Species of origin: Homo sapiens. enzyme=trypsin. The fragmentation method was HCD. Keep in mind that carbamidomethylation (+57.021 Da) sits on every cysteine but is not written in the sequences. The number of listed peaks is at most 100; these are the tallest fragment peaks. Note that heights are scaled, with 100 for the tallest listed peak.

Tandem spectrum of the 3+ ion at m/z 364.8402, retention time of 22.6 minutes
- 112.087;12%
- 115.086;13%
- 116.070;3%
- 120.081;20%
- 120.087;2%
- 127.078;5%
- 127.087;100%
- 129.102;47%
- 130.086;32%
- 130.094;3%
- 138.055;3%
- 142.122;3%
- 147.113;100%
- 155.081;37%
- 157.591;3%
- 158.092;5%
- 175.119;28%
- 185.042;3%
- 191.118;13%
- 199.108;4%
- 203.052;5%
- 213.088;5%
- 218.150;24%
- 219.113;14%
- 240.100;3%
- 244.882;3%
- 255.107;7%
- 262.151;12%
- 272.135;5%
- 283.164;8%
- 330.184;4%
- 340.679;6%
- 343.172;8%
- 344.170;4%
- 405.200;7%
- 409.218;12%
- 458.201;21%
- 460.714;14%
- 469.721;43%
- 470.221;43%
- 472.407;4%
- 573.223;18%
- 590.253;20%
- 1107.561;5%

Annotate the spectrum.
mz,ion
112.087,imm(R-NH3)
120.081,imm(F)
127.087,a2
155.081,b2
158.092,y1-NH3
175.119,y1
262.151,y2
272.135,int(DR)
283.164,y4²⁺
340.679,y5²⁺
405.200,y6²⁺
409.218,y3
460.714,y7-H2O²⁺
469.721,y7²⁺
470.221,y7²⁺ iso1

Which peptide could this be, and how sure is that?
#1 GPEEDRFSR, probability 99%

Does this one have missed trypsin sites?
1, C-terminal to R6.

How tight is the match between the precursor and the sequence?
Theoretical m/z = 364.8405, thus error = -0.7 ppm.